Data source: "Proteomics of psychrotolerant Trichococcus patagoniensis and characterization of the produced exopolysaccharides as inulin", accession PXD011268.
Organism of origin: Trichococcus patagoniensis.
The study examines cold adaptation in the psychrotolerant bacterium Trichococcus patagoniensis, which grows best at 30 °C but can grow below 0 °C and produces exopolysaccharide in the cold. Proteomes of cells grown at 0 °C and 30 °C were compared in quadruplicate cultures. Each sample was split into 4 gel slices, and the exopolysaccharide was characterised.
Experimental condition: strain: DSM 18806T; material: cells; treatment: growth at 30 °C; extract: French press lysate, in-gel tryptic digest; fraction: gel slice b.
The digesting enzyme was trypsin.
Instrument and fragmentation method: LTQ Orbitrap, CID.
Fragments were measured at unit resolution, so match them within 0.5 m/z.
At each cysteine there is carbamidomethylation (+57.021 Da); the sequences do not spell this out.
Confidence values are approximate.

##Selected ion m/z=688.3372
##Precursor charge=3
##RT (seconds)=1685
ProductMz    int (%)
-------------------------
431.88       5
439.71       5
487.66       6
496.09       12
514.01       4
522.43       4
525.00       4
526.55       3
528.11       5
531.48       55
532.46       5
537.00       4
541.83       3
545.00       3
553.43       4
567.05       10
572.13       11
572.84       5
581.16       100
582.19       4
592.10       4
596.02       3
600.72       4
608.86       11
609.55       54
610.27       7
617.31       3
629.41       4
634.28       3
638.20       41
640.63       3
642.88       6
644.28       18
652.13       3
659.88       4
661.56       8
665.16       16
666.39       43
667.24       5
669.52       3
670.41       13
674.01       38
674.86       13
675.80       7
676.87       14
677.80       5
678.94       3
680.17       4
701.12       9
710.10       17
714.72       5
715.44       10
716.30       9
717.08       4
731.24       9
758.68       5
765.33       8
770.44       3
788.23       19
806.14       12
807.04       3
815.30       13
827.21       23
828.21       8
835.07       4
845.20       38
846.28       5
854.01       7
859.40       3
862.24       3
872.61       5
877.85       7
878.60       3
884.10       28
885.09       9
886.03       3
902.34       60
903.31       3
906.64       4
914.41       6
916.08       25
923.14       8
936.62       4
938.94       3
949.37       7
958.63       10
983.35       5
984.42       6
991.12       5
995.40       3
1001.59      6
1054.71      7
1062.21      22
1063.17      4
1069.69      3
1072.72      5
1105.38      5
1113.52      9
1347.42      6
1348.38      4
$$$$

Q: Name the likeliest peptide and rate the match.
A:
1) RM[Oxidation]DADCIIAVGGGSPIDTAK (prob. 99%)

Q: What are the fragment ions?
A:
b8(2+)	496.09
b9(2+)	531.48
b10-18(2+)	572.13
b10(2+)	581.16
b11(2+)	609.55
b12(2+)	638.20
y6	644.28
b13(2+)	666.39
b14-18(2+)	701.12
b14(2+)	710.10
y7	731.24
b6	765.33
y8	788.23
b16-18(2+)	806.14
b16(2+)	815.30
y9-18	827.21
y9	845.20
y9 iso1	846.28
y10	902.34
y10 iso1	903.31
b18(2+)	923.14
b19(2+)	958.63
b9	1062.21
b9 iso1	1063.17